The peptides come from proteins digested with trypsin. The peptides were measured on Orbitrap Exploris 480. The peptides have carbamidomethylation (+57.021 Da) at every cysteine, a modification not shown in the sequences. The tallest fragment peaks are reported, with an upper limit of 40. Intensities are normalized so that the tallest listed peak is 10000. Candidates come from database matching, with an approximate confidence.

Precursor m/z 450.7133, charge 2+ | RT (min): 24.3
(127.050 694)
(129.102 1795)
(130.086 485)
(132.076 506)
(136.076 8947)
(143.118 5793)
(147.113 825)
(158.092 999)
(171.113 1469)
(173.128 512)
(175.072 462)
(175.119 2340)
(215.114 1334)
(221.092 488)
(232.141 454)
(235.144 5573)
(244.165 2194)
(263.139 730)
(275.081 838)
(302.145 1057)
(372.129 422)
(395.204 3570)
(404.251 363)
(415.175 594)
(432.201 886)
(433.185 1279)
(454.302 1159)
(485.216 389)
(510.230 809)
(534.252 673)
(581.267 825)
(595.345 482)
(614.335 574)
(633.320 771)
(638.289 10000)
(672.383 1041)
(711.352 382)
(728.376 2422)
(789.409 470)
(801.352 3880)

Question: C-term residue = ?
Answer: R, arginine.

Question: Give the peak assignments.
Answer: y1 175.12 | y2 232.14 | y3 395.20 | y4 510.23 | y5 581.27 | y6 638.29 | y7 801.35 | b2 263.14 | y1-NH3 158.09 | y2-NH3 215.11 | a2 235.14 | int(YG) 221.09 | Y immonium 136.08

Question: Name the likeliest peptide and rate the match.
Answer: {"VYGADYGR": "confident"}

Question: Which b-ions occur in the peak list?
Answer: b2.

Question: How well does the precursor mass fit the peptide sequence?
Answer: The calculated m/z is 450.7141, so the error is -1.9 ppm.

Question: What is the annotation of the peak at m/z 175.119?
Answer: At m/z 175.119 the ion is y1, which denotes the last residue (R), charge 1+.

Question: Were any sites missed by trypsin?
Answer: Missed cleavages: none.